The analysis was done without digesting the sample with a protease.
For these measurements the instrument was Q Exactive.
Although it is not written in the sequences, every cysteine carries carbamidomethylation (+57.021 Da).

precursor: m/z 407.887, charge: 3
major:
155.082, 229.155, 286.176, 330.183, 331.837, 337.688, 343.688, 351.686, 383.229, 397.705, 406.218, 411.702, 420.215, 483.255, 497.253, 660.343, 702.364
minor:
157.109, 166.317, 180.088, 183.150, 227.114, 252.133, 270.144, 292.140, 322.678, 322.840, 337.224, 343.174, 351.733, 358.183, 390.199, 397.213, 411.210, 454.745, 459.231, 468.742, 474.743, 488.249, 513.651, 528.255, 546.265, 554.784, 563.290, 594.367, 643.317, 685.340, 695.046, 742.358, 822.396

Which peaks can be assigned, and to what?
229.155 → y2
286.176 → y3
383.229 → y4
358.183 → b4
459.231 → b5
546.265 → b6
702.364 → b7
351.686 → b7(2+)
420.215 → b8(2+)
468.742 → b9(2+)
497.253 → b10(2+)
330.183 → y6-17(2+)
227.114 → b2-17
528.255 → b6-18
685.340 → b7-17
343.174 → b7-17(2+)
822.396 → b8-17
411.210 → b8-18(2+)
411.702 → b8-17(2+)
488.249 → b10-18(2+)
155.082 → int PG
252.133 → int PGP
292.140 → int HPG

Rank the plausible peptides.
RSGGTSRHPGPL (confident)

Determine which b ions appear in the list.
b4, b5, b6, b7, b8, b9 and b10.

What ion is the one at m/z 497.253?
Identity of m/z 497.253: b10(2+) - the first 10 residues (RSGGTSRHPG), charge 2+.

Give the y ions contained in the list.
y2, y3 and y4.